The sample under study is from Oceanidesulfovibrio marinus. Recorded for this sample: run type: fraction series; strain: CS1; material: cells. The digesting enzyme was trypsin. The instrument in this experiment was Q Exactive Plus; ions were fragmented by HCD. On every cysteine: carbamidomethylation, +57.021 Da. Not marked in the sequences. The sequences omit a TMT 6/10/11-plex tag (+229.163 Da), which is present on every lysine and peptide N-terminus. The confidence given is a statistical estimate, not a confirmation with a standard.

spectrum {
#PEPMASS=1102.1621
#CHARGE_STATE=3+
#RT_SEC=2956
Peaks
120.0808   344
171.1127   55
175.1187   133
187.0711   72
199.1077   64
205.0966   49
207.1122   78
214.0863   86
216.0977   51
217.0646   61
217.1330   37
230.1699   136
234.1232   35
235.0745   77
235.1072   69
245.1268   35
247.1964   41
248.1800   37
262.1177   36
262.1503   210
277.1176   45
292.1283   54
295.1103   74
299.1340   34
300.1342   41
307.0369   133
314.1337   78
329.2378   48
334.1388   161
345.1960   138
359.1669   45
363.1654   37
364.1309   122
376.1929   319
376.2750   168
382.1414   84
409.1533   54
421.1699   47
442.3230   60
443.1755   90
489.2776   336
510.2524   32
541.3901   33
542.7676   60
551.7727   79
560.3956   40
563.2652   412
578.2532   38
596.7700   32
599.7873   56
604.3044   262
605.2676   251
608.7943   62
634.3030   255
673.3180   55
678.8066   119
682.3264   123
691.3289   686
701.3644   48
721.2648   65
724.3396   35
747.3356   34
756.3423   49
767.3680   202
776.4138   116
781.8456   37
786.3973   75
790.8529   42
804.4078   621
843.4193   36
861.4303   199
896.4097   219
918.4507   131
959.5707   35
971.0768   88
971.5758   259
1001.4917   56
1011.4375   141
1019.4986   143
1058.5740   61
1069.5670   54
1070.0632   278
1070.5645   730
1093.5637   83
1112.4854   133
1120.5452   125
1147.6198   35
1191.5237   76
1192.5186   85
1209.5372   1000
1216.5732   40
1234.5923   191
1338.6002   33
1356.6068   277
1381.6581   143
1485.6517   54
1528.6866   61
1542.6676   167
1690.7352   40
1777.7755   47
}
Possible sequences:
* DW[Dioxidation]AGIGGTTNFM[Oxidation]SFGEFPTDEYDLNSR (fairly high, 90%)
PTMs: dioxidation on W2 and oxidation on M12; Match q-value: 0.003; Precursor neutral mass: 3303.464 Da
Assigned peaks: 120.08: imm. F, 171.11: internal-GI, 175.12: y1, 187.07: internal-GE, 199.11: internal-PT, 205.10: internal-FG, 207.11: internal-SF-CO, 216.10: internal-TN, 217.06: internal-M[Oxidation]S-H2O, 230.17: whole tag, 234.12: internal-NF-CO, 235.07: internal-M[Oxidation]S, 235.11: internal-SF, 245.13: y2-NH3, 262.12: internal-NF, 262.15: y2, 277.12: internal-EF, 292.13: internal-SFG, 295.11: internal-FM[Oxidation], 314.13: internal-PTD, 334.14: internal-FGE, 345.20: b1, 359.17: y3-NH3, 363.17: internal-TNF, 364.13: internal-FM[Oxidation]S-H2O, 376.19: y3, 382.14: internal-FM[Oxidation]S, 409.15: internal-NFM[Oxidation], 421.17: internal-SFGE, 443.18: internal-PTDE, 489.28: y4, 563.27: b2, 604.30: y5, 605.27: y10(2+), 634.30: b3, 673.32: b4-H2O, 678.81: y11(2+), 691.33: b4, 721.26: internal-PTDEYD, 767.37: y6, 776.41: a5, 786.40: b5-H2O, 804.41: b5, 843.42: b6-H2O, 861.43: b6, 896.41: y7, 918.45: b7, 1001.49: b8-H2O, 1011.44: y8, 1019.50: b8, 1112.49: y9, 1120.55: b9, 1191.52: y10-H2O, 1192.52: y10-NH3, 1209.54: y10, 1216.57: b10-H2O, 1234.59: b10, 1338.60: y11-H2O, 1356.61: y11, 1381.66: b11, 1485.65: y12, 1528.69: b12, 1542.67: y13